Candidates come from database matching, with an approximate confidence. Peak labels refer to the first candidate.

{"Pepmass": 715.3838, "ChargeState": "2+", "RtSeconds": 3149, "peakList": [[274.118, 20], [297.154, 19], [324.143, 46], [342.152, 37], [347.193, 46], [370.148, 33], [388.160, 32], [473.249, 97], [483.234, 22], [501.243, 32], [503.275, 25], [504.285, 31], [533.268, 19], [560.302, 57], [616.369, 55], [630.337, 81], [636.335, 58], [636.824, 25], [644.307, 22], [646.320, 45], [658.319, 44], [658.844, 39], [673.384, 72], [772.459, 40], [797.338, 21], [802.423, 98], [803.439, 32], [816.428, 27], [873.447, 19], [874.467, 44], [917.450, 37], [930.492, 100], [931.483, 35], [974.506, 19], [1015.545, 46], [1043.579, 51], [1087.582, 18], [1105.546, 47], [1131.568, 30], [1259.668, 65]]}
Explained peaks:
| m/z | ion |
|---|---|
| 616.369 | y5+ |
| 772.459 | y7+ |
| 1015.545 | y9+ |
| 1259.668 | y11+ |
| 630.337 | y11++ |
| 658.319 | b5+ |
| 644.307 | int(PFNEGV) |
Suggested sequence: (+57.02)-LPFNEGVILNEK
ID confidence: low, 40%

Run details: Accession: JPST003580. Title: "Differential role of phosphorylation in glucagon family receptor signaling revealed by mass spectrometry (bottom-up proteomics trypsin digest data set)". This one is from Homo sapiens. Sample conditions: strain: FreeStyle 293-F; material: cells; treatment: biotinylated GCGR agonist; dose: 1 µM; time: 10 min. Digest: trypsin.